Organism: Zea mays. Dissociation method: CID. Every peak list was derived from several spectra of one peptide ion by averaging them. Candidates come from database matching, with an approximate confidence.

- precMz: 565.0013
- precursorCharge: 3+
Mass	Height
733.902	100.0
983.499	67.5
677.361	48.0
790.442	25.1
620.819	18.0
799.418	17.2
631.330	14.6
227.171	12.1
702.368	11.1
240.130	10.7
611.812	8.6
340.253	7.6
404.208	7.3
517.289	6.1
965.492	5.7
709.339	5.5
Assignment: LLLLEKPSPANIEQK (prob. 99%)
Mods: none
Formula: C77H133N19O23
Theoretical neutral mass: 1691.9822 Da
Order taken from the database: E5-K6, P7-S8, E13-K15
Explained peaks:
mz,ion
227.171,b2
340.253,b3
404.208,y3
517.289,y4
611.812,y11-H2O(2+)
620.819,y11(2+)
631.330,y5
677.361,y12(2+)
702.368,y6
733.902,y13(2+)
790.442,y14(2+)
799.418,y7
965.492,y9-H2O
983.499,y9